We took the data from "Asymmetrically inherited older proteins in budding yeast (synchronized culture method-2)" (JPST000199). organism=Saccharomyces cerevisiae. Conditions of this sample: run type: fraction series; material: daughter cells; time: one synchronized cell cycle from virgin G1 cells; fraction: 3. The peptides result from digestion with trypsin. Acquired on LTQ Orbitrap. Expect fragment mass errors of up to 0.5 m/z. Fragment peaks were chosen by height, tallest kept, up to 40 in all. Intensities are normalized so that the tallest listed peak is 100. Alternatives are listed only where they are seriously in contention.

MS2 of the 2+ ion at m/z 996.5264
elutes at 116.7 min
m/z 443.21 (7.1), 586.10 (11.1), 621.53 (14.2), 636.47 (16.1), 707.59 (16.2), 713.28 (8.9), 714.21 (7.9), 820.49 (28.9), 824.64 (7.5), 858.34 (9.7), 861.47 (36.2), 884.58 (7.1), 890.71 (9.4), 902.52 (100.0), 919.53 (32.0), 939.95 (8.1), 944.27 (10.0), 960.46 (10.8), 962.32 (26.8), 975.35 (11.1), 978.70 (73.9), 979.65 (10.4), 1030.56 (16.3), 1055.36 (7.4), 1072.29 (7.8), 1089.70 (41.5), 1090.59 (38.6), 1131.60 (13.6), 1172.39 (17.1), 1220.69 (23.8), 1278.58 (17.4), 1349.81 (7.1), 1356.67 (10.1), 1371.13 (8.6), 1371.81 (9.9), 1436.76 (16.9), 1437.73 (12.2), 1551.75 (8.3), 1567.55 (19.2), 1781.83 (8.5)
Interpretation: LPTEDSEMGLVLASALFAK
P(correct): 99%
Other contenders: none
Mods: none; Monoisotopic mass: 1991.0285 Da; Matched intensity: 47%; Taxon: Saccharomyces cerevisiae; Neutral mass: 1991.038 Da; Stretches of unproven order: T3-E4, S14-K19
Marked peaks: 636.47: y(6), 707.59: y(7), 820.49: y(8), 902.52: y(9)-NH3, 919.53: y(9), 939.95: y(18)^2+, 960.46: b(9), 1055.36: b(10)-H2O, 1089.70: y(11), 1220.69: y(12), 1349.81: y(13), 1356.67: b(13), 1436.76: y(14), 1437.73: y(14) isotope, 1551.75: y(15), 1781.83: y(17)